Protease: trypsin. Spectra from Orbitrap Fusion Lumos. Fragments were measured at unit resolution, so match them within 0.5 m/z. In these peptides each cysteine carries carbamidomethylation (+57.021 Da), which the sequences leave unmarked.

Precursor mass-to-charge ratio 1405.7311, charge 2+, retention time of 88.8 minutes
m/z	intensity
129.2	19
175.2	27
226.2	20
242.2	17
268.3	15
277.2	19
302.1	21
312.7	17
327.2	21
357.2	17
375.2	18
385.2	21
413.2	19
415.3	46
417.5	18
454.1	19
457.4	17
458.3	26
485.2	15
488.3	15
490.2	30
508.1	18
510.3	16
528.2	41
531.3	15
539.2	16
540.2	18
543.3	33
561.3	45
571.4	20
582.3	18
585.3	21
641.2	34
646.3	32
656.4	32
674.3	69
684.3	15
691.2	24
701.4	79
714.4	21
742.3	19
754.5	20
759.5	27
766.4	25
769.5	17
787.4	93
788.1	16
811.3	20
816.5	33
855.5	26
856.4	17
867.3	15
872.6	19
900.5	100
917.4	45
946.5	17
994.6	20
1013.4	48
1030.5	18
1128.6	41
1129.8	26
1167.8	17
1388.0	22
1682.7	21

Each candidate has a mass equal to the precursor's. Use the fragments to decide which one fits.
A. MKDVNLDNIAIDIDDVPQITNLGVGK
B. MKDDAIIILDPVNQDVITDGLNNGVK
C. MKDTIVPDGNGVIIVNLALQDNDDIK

B = MKDDAIIILDPVNQDVITDGLNNGVK. How many b and y ions match? 3 for A, 15 for B and 7 for C.

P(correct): 99%
Fragment matches: 531.3 y5 | 701.4 y7 | 816.5 y8 | 917.4 y9 | 1030.5 y10 | 375.2 b3 | 490.2 b4 | 561.3 b5 | 674.3 b6 | 787.4 b7 | 900.5 b8 | 1013.4 b9 | 1128.6 b10 | 129.2 y1-H2O | 684.3 y7-NH3 | 242.2 b2-H2O | 357.2 b3-H2O | 543.3 b5-H2O | 656.4 b6-H2O | 769.5 b7-H2O | 646.3 a6 | 759.5 a7